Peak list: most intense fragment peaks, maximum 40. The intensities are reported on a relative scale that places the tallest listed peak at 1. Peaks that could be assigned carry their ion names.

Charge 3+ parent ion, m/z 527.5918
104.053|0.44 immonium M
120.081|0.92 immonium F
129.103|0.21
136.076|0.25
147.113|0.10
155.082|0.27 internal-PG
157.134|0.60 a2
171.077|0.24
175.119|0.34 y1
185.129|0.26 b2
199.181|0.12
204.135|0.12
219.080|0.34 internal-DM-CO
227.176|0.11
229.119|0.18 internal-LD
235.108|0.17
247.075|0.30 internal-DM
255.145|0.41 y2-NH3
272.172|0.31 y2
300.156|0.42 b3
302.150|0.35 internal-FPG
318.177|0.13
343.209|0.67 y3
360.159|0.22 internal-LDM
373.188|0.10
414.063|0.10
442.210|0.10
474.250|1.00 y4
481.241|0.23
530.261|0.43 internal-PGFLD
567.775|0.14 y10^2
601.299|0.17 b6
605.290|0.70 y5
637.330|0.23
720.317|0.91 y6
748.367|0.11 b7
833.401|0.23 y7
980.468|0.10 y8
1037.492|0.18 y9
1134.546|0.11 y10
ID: ALDFPGFLDMMAPR
How sure: very high
Calculated mass: 1579.7527 Da | Precursor mass error: +0.5 ppm | Intensity explained: 82% | Cleavages seen: 12 of 13 | Protein match: F-BAR and double SH3 domains protein 1 (FCHSD1, Q86WN1) | Residues: 653-666 | Neutral mass: 1579.754 Da

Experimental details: Species of origin: Homo sapiens. Recorded for this sample: material: bladder tissue; method: LC-MS/MS, Q Exactive HF. Digestion: trypsin. Fragmentation | HCD.